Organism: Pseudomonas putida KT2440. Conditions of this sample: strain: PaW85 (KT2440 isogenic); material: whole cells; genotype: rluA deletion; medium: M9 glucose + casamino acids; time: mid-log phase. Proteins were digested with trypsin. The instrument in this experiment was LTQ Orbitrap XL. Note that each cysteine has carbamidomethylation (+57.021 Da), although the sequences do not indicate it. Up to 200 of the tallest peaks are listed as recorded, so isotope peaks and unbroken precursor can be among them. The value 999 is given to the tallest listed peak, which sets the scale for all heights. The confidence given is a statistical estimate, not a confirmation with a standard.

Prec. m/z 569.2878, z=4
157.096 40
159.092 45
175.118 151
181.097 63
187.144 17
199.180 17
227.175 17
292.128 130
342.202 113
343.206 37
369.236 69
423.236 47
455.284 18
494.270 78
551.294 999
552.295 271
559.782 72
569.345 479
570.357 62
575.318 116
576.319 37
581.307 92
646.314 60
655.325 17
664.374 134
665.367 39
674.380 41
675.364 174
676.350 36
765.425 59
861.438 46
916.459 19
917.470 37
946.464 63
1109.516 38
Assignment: YQSPKDNLYVTEATIGATFR, probability 0.99
Mods: none
Elemental formula: C102H156N26O33
Mass error: -4.7 ppm
Share of listed intensity explained: 55%
Assigned peaks: 551.29: y5, 552.30: y5 isotope, 175.12: y1, 664.37: y6, 292.13: b2, 494.27: y4, 946.46: b8, 646.31: b11-H2O++, 765.43: y7, 423.24: y3, 1109.52: b9, 655.33: b11++